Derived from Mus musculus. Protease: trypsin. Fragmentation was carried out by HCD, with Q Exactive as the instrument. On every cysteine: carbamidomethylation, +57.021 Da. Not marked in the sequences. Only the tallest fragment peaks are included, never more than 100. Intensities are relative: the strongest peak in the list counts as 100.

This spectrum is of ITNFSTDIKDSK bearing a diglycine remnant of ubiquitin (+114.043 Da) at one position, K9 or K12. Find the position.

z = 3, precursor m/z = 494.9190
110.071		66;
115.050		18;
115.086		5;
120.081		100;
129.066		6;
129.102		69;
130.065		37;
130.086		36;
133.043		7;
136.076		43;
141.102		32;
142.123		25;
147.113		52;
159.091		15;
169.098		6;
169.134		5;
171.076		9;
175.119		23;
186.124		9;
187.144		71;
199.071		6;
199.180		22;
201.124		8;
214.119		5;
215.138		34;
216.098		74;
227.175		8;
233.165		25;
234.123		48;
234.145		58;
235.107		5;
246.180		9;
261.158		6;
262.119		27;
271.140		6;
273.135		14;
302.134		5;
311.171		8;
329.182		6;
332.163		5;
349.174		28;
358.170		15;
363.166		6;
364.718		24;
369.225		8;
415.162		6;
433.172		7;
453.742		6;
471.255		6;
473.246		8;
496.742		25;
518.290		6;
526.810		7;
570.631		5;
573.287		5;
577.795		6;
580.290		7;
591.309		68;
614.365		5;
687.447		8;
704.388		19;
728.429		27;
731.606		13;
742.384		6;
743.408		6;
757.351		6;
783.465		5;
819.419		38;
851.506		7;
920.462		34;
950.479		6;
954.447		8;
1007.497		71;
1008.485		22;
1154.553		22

The observation of y(1)+ at 147.113, y(2)+ at 234.145 and y(3)+ at 349.174 is consistent with K9 and inconsistent with K12. The site turns out to be K9: ITNFSTDIK[+114.0429]DSK.

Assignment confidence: 99%
Interpreted peaks: y(1)+ +K (147.11); y(2)+ +S (234.15); y(3)+ +D (349.17); y(4)+ +K[+114.0429] (591.31); y(5)+ +I (704.39); y(6)+ +D (819.42); y(7)+ +T (920.46); y(8)+ +S (1007.50); y(9)+ +F (1154.55); y(9)++ (577.80); b(2)+ +IT (215.14); b(3)+ +N (329.18); y(1)-H2O+ (129.10); y(1)-NH3+ (130.09); b(3)-H2O+ (311.17); a(2)+ (187.14); int TN (216.10); int NF-CO (234.12); int FS (235.11); int NF (262.12); int K[+114.0429]D (358.17); int TNF (363.17); int DIK[+114.0429] (471.26); Imm-F (120.08)